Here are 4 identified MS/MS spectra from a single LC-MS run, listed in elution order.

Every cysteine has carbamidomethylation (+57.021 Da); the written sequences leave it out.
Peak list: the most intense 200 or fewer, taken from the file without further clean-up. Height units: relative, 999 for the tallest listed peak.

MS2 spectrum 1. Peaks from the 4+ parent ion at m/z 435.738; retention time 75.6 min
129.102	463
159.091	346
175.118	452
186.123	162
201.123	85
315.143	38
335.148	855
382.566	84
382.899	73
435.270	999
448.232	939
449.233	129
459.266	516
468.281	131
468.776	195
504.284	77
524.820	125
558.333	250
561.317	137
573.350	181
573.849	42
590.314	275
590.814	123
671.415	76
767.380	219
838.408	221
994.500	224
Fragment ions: 448.232 y(3), 335.148 y(2), 175.118 y(1), 590.314 b(14)(2+), 468.776 b(11)(2+), 186.123 b(2), 561.317 y(4), 449.233 y(3)+i, 590.814 b(14)(2+)+i, 504.284 b(12)(2+)
Top candidate: GKGVAPVRGGGAGDLLCR
Assignment confidence: 0.90
Alternatives: none found

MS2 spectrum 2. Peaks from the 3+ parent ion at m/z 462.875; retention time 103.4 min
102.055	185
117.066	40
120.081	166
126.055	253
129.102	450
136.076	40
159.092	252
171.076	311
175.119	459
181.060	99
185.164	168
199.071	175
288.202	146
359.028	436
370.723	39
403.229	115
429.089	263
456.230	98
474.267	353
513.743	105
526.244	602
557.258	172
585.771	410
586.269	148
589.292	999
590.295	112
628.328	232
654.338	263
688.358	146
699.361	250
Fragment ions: 526.244 y(4), 175.119 y(1), 585.771 y(10)(2+), 654.338 y(5), 159.092 immonium W, 102.055 a(1), 199.071 b(2)-H2O, 557.258 y(9)(2+), 586.269 y(10)(2+)+i, 513.743 y(8)(2+), 456.230 y(7)(2+), 136.076 immonium Y
Top candidate: ESGSDAWKGYMR
Assignment confidence: 0.99
Alternatives: none found

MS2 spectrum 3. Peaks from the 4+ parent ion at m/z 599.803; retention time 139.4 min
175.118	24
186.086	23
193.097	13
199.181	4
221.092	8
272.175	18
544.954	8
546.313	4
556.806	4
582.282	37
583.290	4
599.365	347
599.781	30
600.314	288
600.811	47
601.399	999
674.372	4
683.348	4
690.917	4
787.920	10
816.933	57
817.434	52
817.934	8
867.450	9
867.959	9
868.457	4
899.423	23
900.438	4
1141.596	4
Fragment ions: 816.933 y(14)(2+), 817.434 y(14)(2+)+i, 186.086 b(2), 193.097 int(GY-CO), 867.450 y(15)(2+), 867.959 y(15)(2+)+i, 817.934 y(14)(2+)+2i, 544.954 y(14)(3+), 221.092 int(GY), 546.313 y(4), 868.457 y(15)(2+)+2i, 674.372 y(5), 683.348 y(11)(2+), 1141.596 y(9)
Top candidate: GQGYAWTPGIHSPEQIQGWRK
Assignment confidence: 0.90
Alternatives: none found

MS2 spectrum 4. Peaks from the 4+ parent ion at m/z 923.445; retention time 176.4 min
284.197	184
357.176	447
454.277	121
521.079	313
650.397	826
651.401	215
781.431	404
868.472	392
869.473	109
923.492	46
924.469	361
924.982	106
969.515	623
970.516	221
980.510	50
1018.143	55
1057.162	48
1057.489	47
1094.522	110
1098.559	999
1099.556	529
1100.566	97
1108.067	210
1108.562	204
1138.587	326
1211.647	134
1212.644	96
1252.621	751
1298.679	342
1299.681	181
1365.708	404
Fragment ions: 1098.559 y(10), 650.397 y(6), 969.515 y(9), 1099.556 y(10)+i, 357.176 int(LQD), 781.431 y(7), 868.472 y(8), 1298.679 y(12), 970.516 y(9)+i, 651.401 y(6)+i, 284.197 b(3), 1299.681 y(12)+i, 1211.647 y(11), 454.277 y(4), 869.473 y(8)+i, 1100.566 y(10)+2i, 1212.644 y(11)+i
Top candidate: AVLQDLTCDSDGKINQYVDEQSIETSMPVHAVK
Assignment confidence: 0.90
Alternatives: none found

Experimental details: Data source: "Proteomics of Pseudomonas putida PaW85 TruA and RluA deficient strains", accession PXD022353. Taxonomy: Pseudomonas putida KT2440. Recorded for this sample: strain: PaW85 (KT2440 isogenic); material: whole cells; genotype: rluA deletion; medium: M9 glucose + casamino acids; time: mid-log phase. Proteolytic enzyme: trypsin. Analysis was carried out on LTQ Orbitrap XL.